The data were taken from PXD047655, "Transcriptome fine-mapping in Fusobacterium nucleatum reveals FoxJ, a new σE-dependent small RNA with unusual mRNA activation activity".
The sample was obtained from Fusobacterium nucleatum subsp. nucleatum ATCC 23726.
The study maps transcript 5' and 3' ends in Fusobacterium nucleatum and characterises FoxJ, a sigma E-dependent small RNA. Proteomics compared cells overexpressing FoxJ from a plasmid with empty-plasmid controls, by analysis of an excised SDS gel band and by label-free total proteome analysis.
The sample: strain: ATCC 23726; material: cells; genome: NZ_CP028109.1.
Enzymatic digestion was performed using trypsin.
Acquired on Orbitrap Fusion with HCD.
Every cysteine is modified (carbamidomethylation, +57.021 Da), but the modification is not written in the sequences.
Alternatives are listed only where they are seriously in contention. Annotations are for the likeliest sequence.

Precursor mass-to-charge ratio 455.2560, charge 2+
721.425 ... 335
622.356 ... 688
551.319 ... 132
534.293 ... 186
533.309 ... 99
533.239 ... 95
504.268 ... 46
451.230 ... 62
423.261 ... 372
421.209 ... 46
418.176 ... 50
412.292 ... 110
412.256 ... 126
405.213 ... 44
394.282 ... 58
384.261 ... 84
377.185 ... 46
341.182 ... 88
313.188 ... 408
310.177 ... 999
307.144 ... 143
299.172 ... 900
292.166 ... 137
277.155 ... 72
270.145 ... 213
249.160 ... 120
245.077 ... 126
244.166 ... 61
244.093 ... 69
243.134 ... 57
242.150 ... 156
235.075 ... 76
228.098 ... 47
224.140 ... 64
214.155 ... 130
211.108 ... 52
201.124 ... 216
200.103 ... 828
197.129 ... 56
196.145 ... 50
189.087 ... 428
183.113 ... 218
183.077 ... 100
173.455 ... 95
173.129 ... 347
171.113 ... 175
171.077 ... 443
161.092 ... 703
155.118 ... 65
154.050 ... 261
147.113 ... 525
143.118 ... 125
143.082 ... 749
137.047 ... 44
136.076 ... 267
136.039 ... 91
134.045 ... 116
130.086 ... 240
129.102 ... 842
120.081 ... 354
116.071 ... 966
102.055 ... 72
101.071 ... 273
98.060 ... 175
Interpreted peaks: 147.113: y1+; 310.177: y2+; 423.261: y3+; 551.319: y4+; 622.356: y5+; 721.425: y6+; 189.087: b2+; 129.102: y1-H2O+; 130.086: y1-NH3+; 292.166: y2-H2O+; 533.309: y4-H2O+; 534.293: y4-NH3+; 171.077: b2-H2O+; 270.145: b3-H2O+; 341.182: b4-H2O+; 161.092: a2+; 299.172: int. VAQ; 313.188: int. AQI; 405.213: int. QIY; 412.256: int. VAQI; 101.071: immonium Q; 136.076: immonium Y
Top hit: STVAQIYK (confident)
Monoisotopic mass: 908.4967 Da | Precursor error: +0.8 ppm | Bonds covered: 6 of 7 | Protein: ATP synthase subunit alpha (atpA, Q8RGE0) | Protein positions: 203-210 | Neutral mass: 908.497 Da